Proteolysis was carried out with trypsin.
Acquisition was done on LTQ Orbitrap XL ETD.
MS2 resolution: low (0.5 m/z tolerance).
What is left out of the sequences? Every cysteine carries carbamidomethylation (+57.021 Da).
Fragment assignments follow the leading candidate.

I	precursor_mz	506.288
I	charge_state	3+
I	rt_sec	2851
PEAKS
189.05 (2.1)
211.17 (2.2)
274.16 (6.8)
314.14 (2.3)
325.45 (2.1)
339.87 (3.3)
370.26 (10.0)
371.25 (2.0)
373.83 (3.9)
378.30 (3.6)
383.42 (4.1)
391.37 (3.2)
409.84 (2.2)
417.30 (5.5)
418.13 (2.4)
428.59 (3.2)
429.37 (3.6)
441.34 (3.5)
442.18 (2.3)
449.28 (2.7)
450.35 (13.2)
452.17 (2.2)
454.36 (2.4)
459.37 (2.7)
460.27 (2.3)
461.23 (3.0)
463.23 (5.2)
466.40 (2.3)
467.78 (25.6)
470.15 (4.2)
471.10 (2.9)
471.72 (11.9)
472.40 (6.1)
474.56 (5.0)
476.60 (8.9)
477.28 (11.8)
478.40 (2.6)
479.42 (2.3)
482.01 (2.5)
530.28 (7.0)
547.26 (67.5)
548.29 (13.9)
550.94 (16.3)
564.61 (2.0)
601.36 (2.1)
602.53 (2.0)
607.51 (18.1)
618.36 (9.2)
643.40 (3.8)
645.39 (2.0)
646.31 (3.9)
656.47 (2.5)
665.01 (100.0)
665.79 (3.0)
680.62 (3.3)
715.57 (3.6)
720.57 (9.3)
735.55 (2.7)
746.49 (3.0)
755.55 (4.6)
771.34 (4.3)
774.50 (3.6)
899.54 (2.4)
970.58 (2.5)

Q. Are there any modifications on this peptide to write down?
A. Nope.

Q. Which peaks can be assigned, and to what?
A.
b2+	189.05
y6++	373.83
b4+	417.30
y3+ or b8++	450.35
y4+	547.26
y4+ isotope	548.29
y9++	550.94
y10++	607.51
y5+	618.36
b6+	643.40
y11++	665.01
y12++	715.57
y6+	746.49
b7+	771.34
b8+	899.54
b9+	970.58

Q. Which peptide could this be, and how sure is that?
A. {"STDLLLQKAPFQR": 0.99}

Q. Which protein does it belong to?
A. Histone H3 (TCDM_14033, V5BEW0), residues 55 to 67.

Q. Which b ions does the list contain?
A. b2, b4, b6, b7, b8 and b9.